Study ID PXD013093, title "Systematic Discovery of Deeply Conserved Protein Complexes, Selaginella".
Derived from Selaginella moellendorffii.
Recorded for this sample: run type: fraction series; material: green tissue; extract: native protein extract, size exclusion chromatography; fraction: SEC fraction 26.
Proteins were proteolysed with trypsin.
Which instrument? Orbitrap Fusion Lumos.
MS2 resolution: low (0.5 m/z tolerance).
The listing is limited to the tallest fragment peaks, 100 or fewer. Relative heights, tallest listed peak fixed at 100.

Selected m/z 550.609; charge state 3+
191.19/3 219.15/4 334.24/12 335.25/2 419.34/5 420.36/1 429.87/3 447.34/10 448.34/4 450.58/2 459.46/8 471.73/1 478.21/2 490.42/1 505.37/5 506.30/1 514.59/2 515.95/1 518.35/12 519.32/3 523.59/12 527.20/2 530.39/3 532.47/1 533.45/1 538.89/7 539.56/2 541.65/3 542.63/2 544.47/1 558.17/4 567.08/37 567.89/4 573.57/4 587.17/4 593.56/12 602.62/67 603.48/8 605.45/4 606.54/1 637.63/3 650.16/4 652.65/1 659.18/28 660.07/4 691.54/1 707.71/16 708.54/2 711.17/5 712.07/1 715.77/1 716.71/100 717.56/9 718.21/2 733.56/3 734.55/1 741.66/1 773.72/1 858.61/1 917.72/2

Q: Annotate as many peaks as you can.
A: 505.37 y5; 459.46 y9^2; 523.59 y10^2 +K; 567.08 y11^2 +S; 602.62 y12^2 +A; 659.18 y13^2 +L; 716.71 y14^2 +D; 219.15 b2 +AF; 334.24 b3 +D; 447.34 b4 +L; 518.35 b5 +A; 605.45 b6 +S; 733.56 b7 +K; 573.57 b11^2; 707.71 y14-H2O^2; 191.19 a2; 419.34 a4; 593.56 y12-H2O^2 or b12-NH3^2; 506.30 y5 iso1; 519.32 b5 iso1; 606.54 b6 iso1; 734.55 b7 iso1

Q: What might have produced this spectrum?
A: AFDLASKPEGEGTATR (secure)

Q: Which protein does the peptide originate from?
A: NAD(P)-binding domain-containing protein (SELMODRAFT_174568, D8RV60), residues 261 to 276.

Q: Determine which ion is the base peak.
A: m/z 716.71 is y14^2: the last 14 residues (DLASKPEGEGTATR), charge 2+.

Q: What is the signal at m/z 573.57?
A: For m/z 573.57, the assignment is b11^2: the first 11 residues (AFDLASKPEGE), charge 2+.